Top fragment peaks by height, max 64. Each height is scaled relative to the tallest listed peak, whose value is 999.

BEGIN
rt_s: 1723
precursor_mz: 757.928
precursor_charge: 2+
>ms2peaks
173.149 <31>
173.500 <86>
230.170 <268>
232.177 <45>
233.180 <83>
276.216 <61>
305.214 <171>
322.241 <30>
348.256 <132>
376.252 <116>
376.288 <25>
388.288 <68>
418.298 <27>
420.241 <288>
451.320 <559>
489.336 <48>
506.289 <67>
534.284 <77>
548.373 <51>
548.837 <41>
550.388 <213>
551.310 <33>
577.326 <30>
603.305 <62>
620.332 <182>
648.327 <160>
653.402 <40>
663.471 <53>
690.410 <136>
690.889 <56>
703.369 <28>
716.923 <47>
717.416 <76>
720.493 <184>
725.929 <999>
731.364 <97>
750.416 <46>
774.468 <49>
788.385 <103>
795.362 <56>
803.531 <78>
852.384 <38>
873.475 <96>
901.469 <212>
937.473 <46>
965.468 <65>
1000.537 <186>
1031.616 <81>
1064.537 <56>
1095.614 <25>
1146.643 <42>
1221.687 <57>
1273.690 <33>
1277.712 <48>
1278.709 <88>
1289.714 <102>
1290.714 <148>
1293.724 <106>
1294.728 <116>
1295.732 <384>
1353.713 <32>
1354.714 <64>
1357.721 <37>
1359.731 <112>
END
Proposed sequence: [TMTpro]-DNNM[Oxidation]GLVK[TMTpro] - 0.99
Elemental formula: C52[13C]14H113N13[15N]4O20S
Bond coverage: 7 of 7
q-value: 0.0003
From protein: COP9 signalosome complex subunit 3 (Cops3, Q68FW9)
Position in protein: 289-296
Taxon: Rattus norvegicus
Observed mass: 1513.841 Da
Order not shown by the fragments: none
Peak labels:
intact tag	305.214
b1	420.241
y1	451.320
a2	506.289
b2	534.284
y2	550.388
a3	620.332
b3	648.327
y3	663.471
y4	720.493
parent-CH4SO++	725.929
b4-CH4SO	731.364
b5-CH4SO	788.385
b4	795.362
y5-CH4SO	803.531
b5	852.384
b6-CH4SO	901.469
a6	937.473
b6	965.468
b7-CH4SO	1000.537
y7-CH4SO	1031.616
b7	1064.537
y7	1095.614

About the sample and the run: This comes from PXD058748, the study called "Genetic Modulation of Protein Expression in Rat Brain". The sample was prepared from Rattus norvegicus. Sample details: material: whole brain. Proteins were digested with trypsin. Fragmentation: HCD; instrument: Orbitrap Fusion.